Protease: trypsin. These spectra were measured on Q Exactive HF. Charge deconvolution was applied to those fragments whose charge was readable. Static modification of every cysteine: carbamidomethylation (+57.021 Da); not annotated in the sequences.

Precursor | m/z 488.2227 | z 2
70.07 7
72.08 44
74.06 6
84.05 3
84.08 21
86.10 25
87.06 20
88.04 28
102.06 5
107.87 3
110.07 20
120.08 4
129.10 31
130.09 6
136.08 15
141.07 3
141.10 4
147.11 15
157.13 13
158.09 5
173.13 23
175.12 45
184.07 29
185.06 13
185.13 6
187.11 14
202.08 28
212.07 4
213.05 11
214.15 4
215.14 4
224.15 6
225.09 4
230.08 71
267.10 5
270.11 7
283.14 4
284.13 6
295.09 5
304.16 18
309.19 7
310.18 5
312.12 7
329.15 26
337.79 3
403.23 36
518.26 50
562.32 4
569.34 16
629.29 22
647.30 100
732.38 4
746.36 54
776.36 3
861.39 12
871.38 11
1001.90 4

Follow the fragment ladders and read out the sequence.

Since the precursor at m/z 488.2227 has charge 2+, its neutral mass is 974.431 Da.

y-ion series, C-terminus onward, starting at 19.018 (water plus a proton):
y1 175.12: +156.10 = R
y2 304.16: +129.04 = E
y3 403.23: +99.07 = V
y4 518.26: +115.03 = D
y5 647.30: +129.04 = E
y6 746.36: +99.06 = V
y7 861.39: +115.03 = D
The gap from the last y ion to the whole peptide (MH+) is 114.05, which corresponds to N

b ions read from the N-terminal end; the starting point is a proton (1.007):
b2 230.08: +229.07 = maybe D + N; order not shown
b3 329.15: +99.07 = V

This spectrum was matched to NDVEDVER, which has a computed mass of 974.431 Da.

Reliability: very strong, 99%
Peak assignments: imm(V) at 72.08; imm(E-H2O) at 84.05; a1 at 87.06; imm(D) at 88.04; imm(E) at 102.06; y1-NH3 at 158.09; y1 at 175.12; a2 at 202.08; b2-H2O at 212.07; b2-NH3 at 213.05; b2 at 230.08; y2 at 304.16; b3-NH3 at 312.12; b3 at 329.15; y3 at 403.23; y4 at 518.26; y5-H2O at 629.29; y5 at 647.30; y6 at 746.36; y7 at 861.39